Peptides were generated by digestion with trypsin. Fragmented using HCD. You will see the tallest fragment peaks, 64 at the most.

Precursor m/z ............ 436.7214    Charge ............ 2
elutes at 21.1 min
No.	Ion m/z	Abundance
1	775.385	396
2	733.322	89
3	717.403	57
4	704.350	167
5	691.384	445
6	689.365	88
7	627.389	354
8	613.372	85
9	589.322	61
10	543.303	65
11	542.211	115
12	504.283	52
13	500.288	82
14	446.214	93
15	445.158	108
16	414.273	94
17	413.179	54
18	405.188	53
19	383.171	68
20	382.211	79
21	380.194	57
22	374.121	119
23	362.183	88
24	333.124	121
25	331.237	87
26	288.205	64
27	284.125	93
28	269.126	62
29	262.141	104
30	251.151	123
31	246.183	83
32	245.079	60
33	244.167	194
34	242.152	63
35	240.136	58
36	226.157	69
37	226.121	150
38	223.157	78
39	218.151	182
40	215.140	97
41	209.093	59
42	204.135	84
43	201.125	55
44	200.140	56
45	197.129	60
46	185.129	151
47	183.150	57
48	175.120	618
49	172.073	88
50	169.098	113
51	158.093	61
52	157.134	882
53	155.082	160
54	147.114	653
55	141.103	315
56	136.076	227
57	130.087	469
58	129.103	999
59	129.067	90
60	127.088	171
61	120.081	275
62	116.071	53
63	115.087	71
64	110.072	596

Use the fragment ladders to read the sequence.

Neutral precursor mass: 871.428 Da, from m/z 436.7214 at charge 2+.

Beginning at water plus a proton (19.018), read the y ions from the C-terminus:
y1 147.114: +128.096 = K
y2 218.151: +71.037 = A
y3 331.237: +113.086 = L/I
y5 589.322: +258.085 = a mass that would fit E + E
y6 704.350: +115.028 = D
y7 775.385: +71.035 = A
Step from the final y ion to the whole peptide (MH+): 97.05 = P

b series from the N-terminal end, starting value H+ (1.007):
b2 169.098: +168.091 = a gap that fits A + P (order open)
b3 284.125: +115.027 = D
b5 542.211: +258.086 = a mass that would fit E + E
Remainder from the last b ion to MH+ minus water: 312.21 = a mass that would fit R + R

Putting the steps together: PAD{258.086}LAK. This is not a full sequence. Mass does not tell L from I, so L stands for either.

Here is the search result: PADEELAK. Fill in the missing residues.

258.086 Da is EE, whose residues add up to 258.085.
The peptide's calculated mass is 871.429 Da.

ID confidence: 99%
Ions assigned:
129.103 y1-H2O
130.087 y1-NH3
141.103 a2
147.114 y1
169.098 b2
200.140 y2-H2O
201.125 y2-NH3
218.151 y2
284.125 b3
331.237 y3
374.121 internal-DEE
445.158 internal-ADEE
542.211 b5
589.322 y5
704.350 y6
775.385 y7